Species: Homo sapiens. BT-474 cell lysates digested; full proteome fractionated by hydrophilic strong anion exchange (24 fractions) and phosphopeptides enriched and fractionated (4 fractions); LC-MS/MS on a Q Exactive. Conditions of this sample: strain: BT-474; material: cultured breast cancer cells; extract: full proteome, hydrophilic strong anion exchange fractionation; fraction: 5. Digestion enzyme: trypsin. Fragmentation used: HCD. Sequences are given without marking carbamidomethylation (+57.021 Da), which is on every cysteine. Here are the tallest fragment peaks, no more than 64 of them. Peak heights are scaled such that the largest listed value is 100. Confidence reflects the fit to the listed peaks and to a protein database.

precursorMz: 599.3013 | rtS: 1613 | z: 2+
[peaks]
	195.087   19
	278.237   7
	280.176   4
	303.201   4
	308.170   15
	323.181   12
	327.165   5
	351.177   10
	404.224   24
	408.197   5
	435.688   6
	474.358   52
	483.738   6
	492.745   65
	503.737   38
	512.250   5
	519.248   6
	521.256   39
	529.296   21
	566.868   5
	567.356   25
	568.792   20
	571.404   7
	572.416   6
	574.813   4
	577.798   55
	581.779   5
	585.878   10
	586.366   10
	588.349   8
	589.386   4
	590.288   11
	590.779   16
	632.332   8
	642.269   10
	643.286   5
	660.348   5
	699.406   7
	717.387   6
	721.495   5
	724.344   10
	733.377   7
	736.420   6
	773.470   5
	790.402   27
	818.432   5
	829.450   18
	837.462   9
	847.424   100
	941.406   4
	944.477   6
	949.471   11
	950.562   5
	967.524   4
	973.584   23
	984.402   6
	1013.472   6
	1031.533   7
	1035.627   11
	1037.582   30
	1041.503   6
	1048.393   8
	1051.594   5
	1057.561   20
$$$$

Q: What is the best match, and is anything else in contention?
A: (carb)-IGHGGTLDSAAR (almost certain, 99%)

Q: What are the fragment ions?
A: a3 at 323.181; b3 at 351.177; y4 at 404.224; b4 at 408.197; y10-H2O++ at 483.738; y10++ at 492.745; b11++ at 512.250; y5 at 519.248; y11++ at 521.256; y6 at 632.332; y7 at 733.377; y8 at 790.402; y9 at 847.424; y11 at 1041.503

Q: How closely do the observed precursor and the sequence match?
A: The error is -1.5 ppm, given a calculated m/z of 599.3022.

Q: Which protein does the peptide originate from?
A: Pseudouridylate synthase TRUB1 (TRUB1, Q8WWH5), residues 114 to 125.

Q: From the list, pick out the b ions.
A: b3, b4 and b11.